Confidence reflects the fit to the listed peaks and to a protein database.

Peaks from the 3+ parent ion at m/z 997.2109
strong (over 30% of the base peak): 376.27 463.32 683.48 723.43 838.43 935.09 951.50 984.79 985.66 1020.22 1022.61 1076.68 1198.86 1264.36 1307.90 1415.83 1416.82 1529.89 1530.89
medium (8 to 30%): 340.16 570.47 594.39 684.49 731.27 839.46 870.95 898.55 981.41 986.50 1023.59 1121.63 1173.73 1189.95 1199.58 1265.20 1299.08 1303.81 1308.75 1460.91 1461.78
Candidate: [+229.1629]-IQVISQSSTELNPIEVAIDEMSK[+229.1629]
Assignment confidence: near certain
Alternative assignments: none found
PTMs: a TMT 6/10/11-plex tag on the N-terminus and a TMT 6/10/11-plex tag on K23
Elemental formula: C124[13C]8H223N29[15N]2O44S
Calculated monoisotopic mass: 2988.6095 Da
Error: +0.5 ppm
Cleavages seen: 15 of 22
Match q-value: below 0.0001
From protein: Dedicator of cytokinesis protein 10 (DOCK10, Q96BY6)
Taxon: Homo sapiens
Measured neutral mass: 2988.611 Da
Annotation: 376.27 = y1, 463.32 = y2, 570.47 = b3, 594.39 = y3, 683.48 = b4, 684.49 = b4 13C, 723.43 = y4, 731.27 = y11^2+, 838.43 = y5, 839.46 = y5 13C, 870.95 = b14^2+, 898.55 = b6, 935.09 = b15^2+, 951.50 = y6, 984.79 = b16^2+, 1020.22 = b17^2+, 1022.61 = y7, 1023.59 = y7 13C, 1076.68 = b18^2+, 1121.63 = y8, 1173.73 = b9, 1189.95 = b20-H2O^2+, 1198.86 = b20^2+, 1264.36 = b21^2+, 1307.90 = b22^2+, 1415.83 = b11, 1416.82 = b11 13C, 1460.91 = y11, 1461.78 = y11 13C, 1529.89 = b12, 1530.89 = b12 13C

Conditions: The material is from Homo sapiens. The study used BioID2 proximity labeling in intact cells to find proteins that selectively interact with the GTP-bound (active) form of Gαi1. Biotinylated proteins from cells expressing BioID2-tagged Gαi1 constructs, including a constitutively active mutant, were compared by TMT 10-plex quantitative proteomics. All conditions are multiplexed in one pooled, fractionated sample. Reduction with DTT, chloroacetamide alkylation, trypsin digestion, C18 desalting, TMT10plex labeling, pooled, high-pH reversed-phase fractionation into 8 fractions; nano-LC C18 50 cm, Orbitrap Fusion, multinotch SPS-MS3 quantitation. Enzyme: trypsin. Fragment spectra were generated by CID and measured on Orbitrap Fusion. Fragment tolerance: 0.5 m/z.